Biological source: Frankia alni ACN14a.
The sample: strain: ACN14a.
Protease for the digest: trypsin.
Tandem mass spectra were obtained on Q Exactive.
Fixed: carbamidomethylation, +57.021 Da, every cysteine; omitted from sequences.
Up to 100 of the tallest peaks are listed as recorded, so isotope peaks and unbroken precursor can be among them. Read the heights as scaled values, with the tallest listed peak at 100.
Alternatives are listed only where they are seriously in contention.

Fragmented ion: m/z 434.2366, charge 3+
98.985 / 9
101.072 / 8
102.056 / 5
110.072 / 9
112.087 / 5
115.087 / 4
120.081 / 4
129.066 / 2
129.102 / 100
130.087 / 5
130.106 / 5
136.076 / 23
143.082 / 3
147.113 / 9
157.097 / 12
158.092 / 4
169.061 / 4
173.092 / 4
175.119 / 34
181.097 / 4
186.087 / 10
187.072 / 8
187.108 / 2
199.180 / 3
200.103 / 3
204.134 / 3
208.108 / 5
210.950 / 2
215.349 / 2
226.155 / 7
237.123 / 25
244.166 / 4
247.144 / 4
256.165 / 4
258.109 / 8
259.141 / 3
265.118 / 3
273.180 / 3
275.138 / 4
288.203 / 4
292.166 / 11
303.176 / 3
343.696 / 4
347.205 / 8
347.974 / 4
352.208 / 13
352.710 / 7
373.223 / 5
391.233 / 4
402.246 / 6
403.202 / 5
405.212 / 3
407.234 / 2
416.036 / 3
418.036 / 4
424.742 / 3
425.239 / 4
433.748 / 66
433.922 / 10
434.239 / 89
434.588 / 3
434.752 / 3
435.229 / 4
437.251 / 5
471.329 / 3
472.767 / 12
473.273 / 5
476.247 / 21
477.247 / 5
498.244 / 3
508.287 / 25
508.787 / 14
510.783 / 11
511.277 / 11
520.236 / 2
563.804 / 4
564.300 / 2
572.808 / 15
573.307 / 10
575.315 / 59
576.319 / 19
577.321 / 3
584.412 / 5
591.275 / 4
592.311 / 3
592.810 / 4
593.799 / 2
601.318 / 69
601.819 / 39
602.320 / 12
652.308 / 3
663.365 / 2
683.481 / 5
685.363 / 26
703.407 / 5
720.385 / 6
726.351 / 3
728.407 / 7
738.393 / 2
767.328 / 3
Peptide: VGEAAQAETIRR
P(correct): 0.99
Competing matches: -
PTMs: none
Molecular formula: C53H93N19O19
Calculated mass: 1299.6895 Da
Error: -1.2 ppm
Share of listed intensity explained: 48%
Bond coverage: 8 of 11
Neutral mass: 1299.688 Da
Residues the ladder does not order: A7-E8, T9-R11
Annotation: 175.119 -> y1 +R, 273.180 -> y4²⁺ +TIR, 373.223 -> y6²⁺ +AE, 437.251 -> y7²⁺ +Q, 472.767 -> y8²⁺ +A, 508.287 -> y9²⁺ +A, 572.808 -> y10²⁺ +E, 601.318 -> y11²⁺ +G, 157.097 -> b2 +VG, 563.804 -> b11²⁺, 158.092 -> y1-NH3, 728.407 -> y6-NH3, 592.311 -> y11-H2O²⁺, 592.810 -> y11-NH3²⁺, 129.102 -> a2, 434.239 -> precursor³⁺, 258.109 -> int GEA, 101.072 -> Imm-Q, 102.056 -> Imm-E, 112.087 -> Imm-R-NH3, 130.106 -> a2 13C, 473.273 -> y8²⁺ 13C, 508.787 -> y9²⁺ 13C, 573.307 -> y10²⁺ 13C, 601.819 -> y11²⁺ 13C, 602.320 -> y11²⁺ 13C2